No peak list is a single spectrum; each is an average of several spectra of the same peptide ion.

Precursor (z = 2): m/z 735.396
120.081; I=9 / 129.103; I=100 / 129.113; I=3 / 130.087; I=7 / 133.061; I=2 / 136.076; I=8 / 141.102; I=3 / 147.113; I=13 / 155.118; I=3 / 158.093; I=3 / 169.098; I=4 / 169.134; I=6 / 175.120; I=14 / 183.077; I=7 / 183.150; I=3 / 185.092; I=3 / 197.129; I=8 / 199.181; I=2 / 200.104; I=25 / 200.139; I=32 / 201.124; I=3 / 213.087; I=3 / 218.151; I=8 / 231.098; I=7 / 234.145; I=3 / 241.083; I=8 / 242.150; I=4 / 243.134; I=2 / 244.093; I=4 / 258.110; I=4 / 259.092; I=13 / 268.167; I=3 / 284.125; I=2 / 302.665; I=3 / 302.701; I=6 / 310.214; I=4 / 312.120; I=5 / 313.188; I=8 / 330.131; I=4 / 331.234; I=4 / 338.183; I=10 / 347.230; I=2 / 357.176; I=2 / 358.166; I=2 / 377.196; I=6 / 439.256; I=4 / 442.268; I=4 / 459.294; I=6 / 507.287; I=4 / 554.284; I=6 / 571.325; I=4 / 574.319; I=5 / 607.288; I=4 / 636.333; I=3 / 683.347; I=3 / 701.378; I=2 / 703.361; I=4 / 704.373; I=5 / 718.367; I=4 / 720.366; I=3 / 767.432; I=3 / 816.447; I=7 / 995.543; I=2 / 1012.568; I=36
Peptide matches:
* EEAKPVLEDQLAK (prob. 0.99)
Modifications: none | Theoretical neutral mass: 1468.7773 Da | Bond coverage: 10 of 12 | From protein: TraT complement resistance protein (traT, P13979) | Taxon: Escherichia coli
Peak annotations: y1-H2O = 129.103 | y9 = 1012.568 | y2-H2O = 200.139 | b2 = 259.092 | y1 = 147.113 | y2 = 218.151 | int. QLA = 313.188 | b2-H2O = 241.083 | y1-NH3 = 130.087 | a2 = 231.098 | y7 = 816.447 | int. PVLED = 554.284 | y4 = 459.294 | y5 = 574.319 | b3-H2O = 312.120 | y6 = 703.361 | int. PVLE = 439.256 | int. PVL = 310.214 | y3 = 331.234 | y4-NH3 = 442.268 | b3 = 330.131 | b7 = 767.432 | b6-H2O = 636.333 | y2-NH3 = 201.124 | y9-NH3 = 995.543 | int. LED = 358.166 | int. DQL = 357.176

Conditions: The biological material was derived from Escherichia coli. Fragmentation was carried out by HCD.